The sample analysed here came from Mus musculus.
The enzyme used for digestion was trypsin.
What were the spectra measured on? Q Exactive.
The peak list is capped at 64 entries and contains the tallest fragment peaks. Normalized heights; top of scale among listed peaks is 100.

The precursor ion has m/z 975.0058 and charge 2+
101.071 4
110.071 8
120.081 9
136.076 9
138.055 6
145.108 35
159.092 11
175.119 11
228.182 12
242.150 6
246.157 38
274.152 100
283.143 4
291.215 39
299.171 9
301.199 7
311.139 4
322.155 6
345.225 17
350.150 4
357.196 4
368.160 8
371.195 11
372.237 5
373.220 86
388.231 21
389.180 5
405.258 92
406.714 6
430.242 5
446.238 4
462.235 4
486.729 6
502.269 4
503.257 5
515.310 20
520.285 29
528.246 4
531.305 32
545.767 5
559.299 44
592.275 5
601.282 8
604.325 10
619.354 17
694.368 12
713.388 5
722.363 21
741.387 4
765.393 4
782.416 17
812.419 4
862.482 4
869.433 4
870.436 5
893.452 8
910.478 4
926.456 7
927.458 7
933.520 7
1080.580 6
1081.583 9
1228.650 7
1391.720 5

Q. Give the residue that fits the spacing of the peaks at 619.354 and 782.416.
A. The step is 163.062; tyrosine (Y) has residue mass 163.063 and matches it.

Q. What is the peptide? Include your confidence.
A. (+144.10)-EVWYFGLQYVDNK(+144.10) - 99%

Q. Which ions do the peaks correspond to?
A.
101.071  Imm-Q
120.081  Imm-F
136.076  Imm-Y
145.108  tag ion
159.092  Imm-W
242.150  int LQ
246.157  a1
274.152  b1
283.143  int YF-CO
291.215  y1
299.171  int GLQ
311.139  int YF
322.155  int WY-CO
345.225  a2
350.150  int WY
368.160  int YFG
373.220  b2
388.231  y2-NH3
405.258  y2
446.238  int FGLQ
462.235  int GLQY
502.269  y3-H2O
503.257  y3-NH3
520.285  y3
531.305  a3
559.299  b3
619.354  y4
694.368  a4
722.363  b4
765.393  y5-NH3
782.416  y5
869.433  b5
893.452  y6-NH3
910.478  y6
926.456  b6
927.458  b6 13C
1080.580  y8

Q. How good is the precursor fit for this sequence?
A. Error -0.2 ppm vs. calculated m/z 975.0060.

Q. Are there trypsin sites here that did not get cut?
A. Zero.